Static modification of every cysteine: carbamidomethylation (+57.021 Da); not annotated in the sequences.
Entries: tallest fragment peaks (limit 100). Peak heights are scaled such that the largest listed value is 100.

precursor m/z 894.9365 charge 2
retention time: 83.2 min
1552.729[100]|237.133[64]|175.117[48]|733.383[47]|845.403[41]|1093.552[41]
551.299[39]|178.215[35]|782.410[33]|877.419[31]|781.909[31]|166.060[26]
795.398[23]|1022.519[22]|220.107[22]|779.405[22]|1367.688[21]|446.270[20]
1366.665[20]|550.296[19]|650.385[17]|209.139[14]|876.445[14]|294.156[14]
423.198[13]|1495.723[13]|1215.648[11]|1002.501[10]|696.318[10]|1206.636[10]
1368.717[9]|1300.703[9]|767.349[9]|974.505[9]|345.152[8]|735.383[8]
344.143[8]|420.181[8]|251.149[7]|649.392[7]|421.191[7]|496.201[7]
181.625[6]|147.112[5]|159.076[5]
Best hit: VHGECIANLSFDITGR (confidence 99%)
Molecular formula: C76H121N23O25S | Monoisotopic mass: 1787.8625 Da | Precursor error: -2.2 ppm | Explained intensity: 50% | Bond coverage: 10 of 15 | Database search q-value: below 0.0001 | Protein match: Transducin beta-like protein 2 (TBL2, Q9Y4P3) | Residues: 371-386 | Protein's organism: Homo sapiens | Precursor neutral mass: 1787.858 Da
Fragment ions: {"internal-TG": 159.076, "y1": 175.117, "a2": 209.139, "b2": 237.133, "b3": 294.156, "b4": 423.198, "y4": 446.270, "b6": 696.318, "b7": 767.349, "y7": 795.398, "y15++": 845.403, "y9": 1022.519, "y10": 1093.552, "y11": 1206.636, "y12": 1366.665, "y13": 1495.723, "y14": 1552.729}

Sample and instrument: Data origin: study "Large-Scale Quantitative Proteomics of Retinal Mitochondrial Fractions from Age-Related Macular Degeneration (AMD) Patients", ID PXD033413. The sample was prepared from Homo sapiens. Sample conditions: material: retinal pigment epithelium, organelle-enriched fraction; clinical group: early AMD (Minnesota Grading System stage 2). Digest: trypsin. The experiment used Orbitrap Fusion Lumos as its mass spectrometer.